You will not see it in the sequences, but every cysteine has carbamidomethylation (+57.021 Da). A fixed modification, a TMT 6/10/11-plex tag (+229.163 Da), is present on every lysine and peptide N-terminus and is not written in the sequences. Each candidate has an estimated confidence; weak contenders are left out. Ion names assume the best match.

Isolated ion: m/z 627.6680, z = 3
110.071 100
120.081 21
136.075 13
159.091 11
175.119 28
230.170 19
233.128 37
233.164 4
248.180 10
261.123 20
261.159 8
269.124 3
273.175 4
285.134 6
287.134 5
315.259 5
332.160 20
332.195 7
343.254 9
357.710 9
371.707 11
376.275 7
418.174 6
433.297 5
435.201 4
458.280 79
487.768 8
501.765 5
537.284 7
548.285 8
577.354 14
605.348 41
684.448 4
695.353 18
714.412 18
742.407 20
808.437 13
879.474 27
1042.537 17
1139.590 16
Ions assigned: y1 +R = 175.119; y3 +ME = 435.201; y4 +L = 548.285; y5 +F = 695.353; y6 +I = 808.437; y7 +A = 879.474; y8 +Y = 1042.537; y9 +P = 1139.590; b1 +L = 343.254; b2 +D = 458.280; b3 +F = 605.348; b4 +H = 742.407; b4^2 = 371.707; b6^2 +PY = 501.765; b7^2 +A = 537.284; y2-NH3 = 287.134; y3-NH3 = 418.174; a1 = 315.259; a3 = 577.354; a4 = 714.412; int(PY-CO) = 233.128; int(IF-CO) = 233.164; int(PY) = 261.123; int(IF) = 261.159; int(FH) = 285.134; int(PYA) = 332.160; int(AIF) = 332.195; imm(H) = 110.071; imm(F) = 120.081; imm(Y) = 136.075; tag ion = 230.170
Leading candidate: LDFHPYAIFLMER
Confidence: firm, 99%
Also possible: none
Chemical formula: C87[13C]4H134N19[15N]O21S; Theoretical neutral mass: 1879.9858 Da; Mass error: -1.9 ppm; Matched intensity: 91%; Cleavages seen: 11 of 12; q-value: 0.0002; Protein: Prostacyclin synthase (Ptgis, O35074); Organism: Mus musculus; Observed mass: 1879.982 Da; Order not shown by the fragments: M11-E12

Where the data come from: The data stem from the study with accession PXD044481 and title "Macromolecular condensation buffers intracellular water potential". Sample species: Mus musculus. Recorded for this sample: material: primary lung fibroblasts; tmt channels: control, hypoosmotic, hyperosmotic, low temperature, high temperature (duplicates) mixed in one run. Digest: trypsin. MS2 spectra: HCD, acquired on Q Exactive.